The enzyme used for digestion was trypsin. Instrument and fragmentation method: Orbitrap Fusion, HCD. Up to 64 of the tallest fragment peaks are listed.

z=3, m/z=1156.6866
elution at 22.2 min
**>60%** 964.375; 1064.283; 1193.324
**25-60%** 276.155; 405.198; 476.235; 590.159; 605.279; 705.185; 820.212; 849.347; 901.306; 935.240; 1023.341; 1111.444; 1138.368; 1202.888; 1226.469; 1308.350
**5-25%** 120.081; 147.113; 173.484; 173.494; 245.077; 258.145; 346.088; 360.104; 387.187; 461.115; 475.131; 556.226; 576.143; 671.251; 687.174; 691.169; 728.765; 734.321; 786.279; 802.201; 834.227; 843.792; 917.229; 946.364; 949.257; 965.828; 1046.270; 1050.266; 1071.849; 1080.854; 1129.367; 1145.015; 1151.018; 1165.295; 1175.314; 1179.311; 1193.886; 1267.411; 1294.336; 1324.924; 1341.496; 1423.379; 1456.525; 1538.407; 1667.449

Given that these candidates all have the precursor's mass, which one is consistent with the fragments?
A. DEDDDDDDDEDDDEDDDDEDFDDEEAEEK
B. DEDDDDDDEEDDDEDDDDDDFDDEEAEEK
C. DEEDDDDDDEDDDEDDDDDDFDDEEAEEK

B = DEDDDDDDEEDDDEDDDDDDFDDEEAEEK.

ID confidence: secure, 99%
Assigned peaks: 964.375 y8; 1064.283 b9; 1193.324 b10; 476.235 y4; 935.240 b8; 820.212 b7; 1111.444 y9; 1138.368 y19++; 849.347 y7; 276.155 y2; 901.306 y15++; 405.198 y3; 705.185 b6; 605.279 y5; 1202.888 y20++; 1226.469 y10; 1308.350 b11; 590.159 b5; 1023.341 y17++; 1080.854 y18++; 475.131 b4; 1175.314 b10-H2O; 1046.270 b9-H2O; 1423.379 b12; 734.321 y6; 843.792 y14++; 147.113 y1; 965.828 y16++; 120.081 Imm-F; 360.104 b3; 786.279 y13++; 1341.496 y11; 461.115 internal DDDD; 346.088 internal DDD; 917.229 b8-H2O; 556.226 y9++; 245.077 b2; 802.201 b7-H2O; 258.145 y2-H2O; 728.765 y12++; 1267.411 y21++; 387.187 y3-H2O; 1129.367 y19-H2O++; 1324.924 y22++; 1151.018 p-NH3+++; 1538.407 b13; 1456.525 y12; 687.174 b6-H2O; 671.251 y11++; 1667.449 b14; 1193.886 y20-H2O++; 946.364 y8-H2O; 1071.849 y18-H2O++